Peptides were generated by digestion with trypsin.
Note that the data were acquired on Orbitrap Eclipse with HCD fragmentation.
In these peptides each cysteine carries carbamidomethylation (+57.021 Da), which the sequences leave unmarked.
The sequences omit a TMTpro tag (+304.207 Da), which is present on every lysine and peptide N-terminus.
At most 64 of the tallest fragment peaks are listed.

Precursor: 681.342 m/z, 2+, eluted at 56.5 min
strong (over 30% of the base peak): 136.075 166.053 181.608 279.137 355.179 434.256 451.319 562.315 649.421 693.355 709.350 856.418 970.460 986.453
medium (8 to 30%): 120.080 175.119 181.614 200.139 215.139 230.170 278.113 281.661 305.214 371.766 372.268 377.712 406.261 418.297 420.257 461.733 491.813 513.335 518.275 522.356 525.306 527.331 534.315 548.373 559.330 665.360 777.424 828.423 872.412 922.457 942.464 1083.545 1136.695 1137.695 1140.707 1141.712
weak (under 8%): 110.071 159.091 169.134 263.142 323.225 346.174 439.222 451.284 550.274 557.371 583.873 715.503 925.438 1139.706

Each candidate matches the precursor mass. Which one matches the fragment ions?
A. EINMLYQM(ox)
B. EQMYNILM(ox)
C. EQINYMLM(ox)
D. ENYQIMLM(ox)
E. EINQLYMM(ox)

Answer: B
Matched fragment ions of the b and y series: 2 for A, 8 for B, 5 for C, 4 for D and 2 for E.

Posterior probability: 0.95
Labelled peaks:
- 136.08: imm Y
- 166.05: y1+
- 215.14: y2-CH4SO+
- 279.14: y2+
- 305.21: whole tag
- 406.26: a1+
- 434.26: b1+
- 534.32: a2+
- 562.32: b2+
- 665.36: a3+
- 693.36: b3+
- 828.42: a4+
- 856.42: b4+
- 942.46: a5+
- 970.46: b5+
- 1083.55: b6+